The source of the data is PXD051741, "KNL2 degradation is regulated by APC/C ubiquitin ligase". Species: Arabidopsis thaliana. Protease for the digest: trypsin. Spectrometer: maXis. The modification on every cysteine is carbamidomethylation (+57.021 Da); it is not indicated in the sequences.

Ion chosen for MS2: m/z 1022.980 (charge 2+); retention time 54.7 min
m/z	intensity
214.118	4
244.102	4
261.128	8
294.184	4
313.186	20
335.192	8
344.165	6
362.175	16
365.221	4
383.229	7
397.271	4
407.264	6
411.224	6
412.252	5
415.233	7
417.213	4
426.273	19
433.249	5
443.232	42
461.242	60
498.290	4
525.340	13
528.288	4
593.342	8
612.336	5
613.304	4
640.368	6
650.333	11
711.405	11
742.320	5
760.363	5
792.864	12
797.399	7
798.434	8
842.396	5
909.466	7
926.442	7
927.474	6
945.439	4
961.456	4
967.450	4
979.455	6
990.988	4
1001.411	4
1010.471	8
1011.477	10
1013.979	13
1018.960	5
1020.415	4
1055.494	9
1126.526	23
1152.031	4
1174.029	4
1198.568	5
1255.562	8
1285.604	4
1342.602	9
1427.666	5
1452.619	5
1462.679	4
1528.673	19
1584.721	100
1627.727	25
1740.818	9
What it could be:
* LM(+15.99)TVPSDSTTGSSGN(+0.98)WLFK | 0.85
Modifications: oxidation on M2 and deamidation on N15
Cleavages seen: 8 of 18
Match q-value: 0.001
Source protein: 26S proteasome non-ATPase regulatory subunit 2 homolog A (RPN1A, Q9SIV2)
Position in protein: 388-406
Protein's organism: Arabidopsis thaliana
Precursor neutral mass: 2043.945 Da
Ion assignments:
294.184: y2
407.264: y3
593.342: y4
1198.568: y11
1285.604: y12
1584.721: y15
792.864: y15^2+
842.396: y16^2+
261.128: b2
362.175: b3
461.242: b4
760.363: b7
1452.619: b15
979.455: y9-NH3
344.165: b3-H2O
443.232: b4-H2O
433.249: a4
990.988: precursor-CH4SO^2+
1013.979: precursor-H2O^2+